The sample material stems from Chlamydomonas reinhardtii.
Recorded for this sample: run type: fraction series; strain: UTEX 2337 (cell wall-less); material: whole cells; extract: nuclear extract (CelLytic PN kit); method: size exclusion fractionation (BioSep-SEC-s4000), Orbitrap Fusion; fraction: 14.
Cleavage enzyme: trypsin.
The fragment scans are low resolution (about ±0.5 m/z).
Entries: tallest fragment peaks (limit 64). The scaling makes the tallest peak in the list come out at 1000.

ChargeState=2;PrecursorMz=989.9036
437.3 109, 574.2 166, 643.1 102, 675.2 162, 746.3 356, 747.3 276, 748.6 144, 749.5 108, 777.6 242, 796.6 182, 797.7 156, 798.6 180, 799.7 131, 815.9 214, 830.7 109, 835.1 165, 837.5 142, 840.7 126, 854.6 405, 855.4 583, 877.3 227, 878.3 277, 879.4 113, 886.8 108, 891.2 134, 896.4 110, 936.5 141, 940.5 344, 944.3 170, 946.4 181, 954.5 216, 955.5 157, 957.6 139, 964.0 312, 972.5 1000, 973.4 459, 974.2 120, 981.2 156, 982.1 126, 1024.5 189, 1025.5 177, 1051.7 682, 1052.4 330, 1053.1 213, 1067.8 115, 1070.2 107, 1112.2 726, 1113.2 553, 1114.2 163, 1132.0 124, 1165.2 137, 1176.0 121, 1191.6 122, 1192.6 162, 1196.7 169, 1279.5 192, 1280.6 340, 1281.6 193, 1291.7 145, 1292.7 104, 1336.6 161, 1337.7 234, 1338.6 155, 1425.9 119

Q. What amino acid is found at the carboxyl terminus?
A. Residue: arginine (R).

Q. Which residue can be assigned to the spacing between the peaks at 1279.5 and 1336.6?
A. The gap comes to 57.1. The residue that fits is glycine (G), residue mass 57.0.

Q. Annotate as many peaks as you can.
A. 437.3 -> y3 +FDR, 574.2 -> y4 +H, 675.2 -> y5 +T, 746.3 -> y6 +A, 877.3 -> y7 +M, 1024.5 -> y8 +F, 1279.5 -> y11 +PGT, 1336.6 -> y12 +G, 854.6 -> y15(2+) +PNC[Carbamidomethyl], 643.1 -> b5

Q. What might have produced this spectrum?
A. {"[Gln->pyro-Glu]-QC[Carbamidomethyl]PNC[Carbamidomethyl]GPGTFMATHFDR": 0.99}

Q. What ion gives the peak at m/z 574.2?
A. m/z 574.2 is due to y4, that is, the last 4 residues (HFDR), charge 1+.

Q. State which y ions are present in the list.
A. y3, y4, y5, y6, y7, y8, y11, y12 and y15.

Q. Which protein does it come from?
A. Uncharacterized protein (CHLRE_06g273600v5, A8HVK4), residues 118 to 134.

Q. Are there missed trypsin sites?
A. No site was missed.